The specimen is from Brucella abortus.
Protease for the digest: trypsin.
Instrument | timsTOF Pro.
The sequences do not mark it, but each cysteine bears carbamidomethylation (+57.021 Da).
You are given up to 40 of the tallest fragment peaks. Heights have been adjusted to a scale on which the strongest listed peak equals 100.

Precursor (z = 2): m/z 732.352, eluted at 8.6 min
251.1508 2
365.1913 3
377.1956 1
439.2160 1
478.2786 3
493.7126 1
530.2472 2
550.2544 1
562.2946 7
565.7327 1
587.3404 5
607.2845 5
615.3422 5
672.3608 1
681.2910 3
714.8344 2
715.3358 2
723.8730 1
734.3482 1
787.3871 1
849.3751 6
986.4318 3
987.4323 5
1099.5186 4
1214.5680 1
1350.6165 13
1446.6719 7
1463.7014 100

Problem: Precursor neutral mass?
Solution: The expression (m/z − 1.00728) × 2 evaluates to 1462.689 Da.

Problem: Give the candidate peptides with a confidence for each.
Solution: LHNLHGDDASTQR [99%]

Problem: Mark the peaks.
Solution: [(1463.7014, "precursor"), (1350.6165, "y12"), (562.2946, "y5"), (849.3751, "y8"), (615.3422, "b5"), (607.2845, "y11 2+"), (587.3404, "a5"), (1099.5186, "y10"), (478.2786, "b4"), (986.4318, "y9"), (365.1913, "b3"), (251.1508, "b2"), (672.3608, "b6"), (787.3871, "b7"), (493.7126, "y9 2+"), (550.2544, "y10 2+")]

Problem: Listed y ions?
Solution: y5, y8, y9, y10, y11 and y12.

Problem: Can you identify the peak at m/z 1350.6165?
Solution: Peak at m/z 1350.6165, assigned y12: the last 12 residues (HNLHGDDASTQR), charge 1+.